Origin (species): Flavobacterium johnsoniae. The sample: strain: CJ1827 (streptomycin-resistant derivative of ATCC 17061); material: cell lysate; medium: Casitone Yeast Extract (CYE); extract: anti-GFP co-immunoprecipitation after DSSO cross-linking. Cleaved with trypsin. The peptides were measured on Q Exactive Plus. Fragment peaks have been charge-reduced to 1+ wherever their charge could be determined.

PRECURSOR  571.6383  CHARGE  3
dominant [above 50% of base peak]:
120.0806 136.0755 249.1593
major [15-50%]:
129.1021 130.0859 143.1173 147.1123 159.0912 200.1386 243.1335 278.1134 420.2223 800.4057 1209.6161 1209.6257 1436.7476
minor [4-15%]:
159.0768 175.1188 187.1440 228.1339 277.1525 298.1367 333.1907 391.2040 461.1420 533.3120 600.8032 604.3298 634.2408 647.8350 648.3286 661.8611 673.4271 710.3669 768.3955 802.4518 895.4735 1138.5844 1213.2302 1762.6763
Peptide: LYNLADKNTFISWK
Match confidence: near certain
Alternatives: n/a
Calculated monoisotopic mass: 1711.8934 Da
Error: -0.2 ppm
Share of listed intensity explained: 75%
Protein: Uncharacterized protein (Fjoh_2883, A5FFX1)
Location: 59-72
Species: Flavobacterium johnsoniae
Residues the ladder does not order: D6-K7, N8-F10
Matched peaks: imm. Y (136.08), a2 (249.16), imm. F (120.08), y1-H2O (129.10), NL-CO internal (200.14), y12 (1436.75), y1 (147.11), y3 (420.22), imm. W (159.09), y10 (1209.63), y13++ (800.41), YN internal (278.11), y1-NH3 (130.09), y9 (1138.58), NL internal (228.13), y12-NH3++ (710.37), y2 (333.19), y4 (533.31), y7 (895.47), b2 (277.15), b3 (391.20), y11++ (661.86)